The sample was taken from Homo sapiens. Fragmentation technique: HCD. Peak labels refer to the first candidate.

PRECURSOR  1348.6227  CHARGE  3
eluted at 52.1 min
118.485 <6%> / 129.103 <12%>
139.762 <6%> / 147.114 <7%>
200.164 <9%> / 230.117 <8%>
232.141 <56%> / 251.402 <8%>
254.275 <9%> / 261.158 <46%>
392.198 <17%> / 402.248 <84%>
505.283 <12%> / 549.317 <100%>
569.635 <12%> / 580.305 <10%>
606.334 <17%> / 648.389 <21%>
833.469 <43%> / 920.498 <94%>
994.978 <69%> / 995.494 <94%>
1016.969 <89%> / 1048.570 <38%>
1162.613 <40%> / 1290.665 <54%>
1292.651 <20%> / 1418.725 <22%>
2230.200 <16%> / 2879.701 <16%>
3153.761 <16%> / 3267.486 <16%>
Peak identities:
m/z 230.117: int(TQ)
m/z 232.141: y2
m/z 402.248: y4
m/z 549.317: y5
m/z 648.389: y6
m/z 833.469: y8
m/z 920.498: y9
m/z 1048.570: y10
m/z 1162.613: y11
m/z 1290.665: y13
m/z 1418.725: y14
Call: IYDTKLGTDKC(cam)DNSSMSLQM(ox)GYTQGANQSGQVFGLGR
Confidence in the match: about even, 50%
Runners-up: IYDTKLGTDKC(cam)DNSSM(ox)SLQMGYTQGANQSGQVFGLGR [about even, 40%]
From protein: Calponin-2 (CNN2, Q99439)
Residues: 230-266